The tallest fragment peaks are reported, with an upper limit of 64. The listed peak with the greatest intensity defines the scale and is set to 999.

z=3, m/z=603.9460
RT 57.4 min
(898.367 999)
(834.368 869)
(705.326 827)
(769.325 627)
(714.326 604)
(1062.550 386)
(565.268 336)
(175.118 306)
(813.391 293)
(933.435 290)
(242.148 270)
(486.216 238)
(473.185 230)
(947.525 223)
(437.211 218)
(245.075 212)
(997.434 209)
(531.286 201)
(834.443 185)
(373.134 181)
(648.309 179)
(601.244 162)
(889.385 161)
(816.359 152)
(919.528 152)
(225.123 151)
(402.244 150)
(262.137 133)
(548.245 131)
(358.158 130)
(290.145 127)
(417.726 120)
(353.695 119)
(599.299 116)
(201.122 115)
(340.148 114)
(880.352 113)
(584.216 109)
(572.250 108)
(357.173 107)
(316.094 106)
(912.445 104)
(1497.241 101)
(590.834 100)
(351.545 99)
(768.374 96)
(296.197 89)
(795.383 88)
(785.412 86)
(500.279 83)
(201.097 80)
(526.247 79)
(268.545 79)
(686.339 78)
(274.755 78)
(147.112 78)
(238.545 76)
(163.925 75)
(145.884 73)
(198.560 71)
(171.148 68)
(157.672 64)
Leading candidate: LQDELDVVEGM(+15.99)QFDR [0.99]
Elemental formula: C76H120N20O29S
Explained intensity: 65%
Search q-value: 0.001
Measured neutral mass: 1808.816 Da
Termini: one end was not made by the enzyme
Order not shown by the fragments: L1-Q2, G10-M11
Marked peaks: 175.118: y1; 225.123: b2-NH3; 242.148: b2; 245.075: internal DE; 290.145: y2; 340.148: b3-NH3; 357.173: b3; 358.158: internal DEL; 373.134: internal QDE; 437.211: y3; 473.185: internal DELD; 486.216: b4; 548.245: y4-NH3; 565.268: y4; 599.299: b5; 648.309: y5-CH4SO; 705.326: y6-CH4SO; 714.326: b6; 769.325: y6; 795.383: b7-H2O; 813.391: b7; 834.368: y7-CH4SO; 880.352: y7-H2O; 898.367: y7; 933.435: y8-CH4SO; 997.434: y8

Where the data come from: Digestion was done with trypsin. MS2 spectra: HCD, acquired on Orbitrap Fusion Lumos.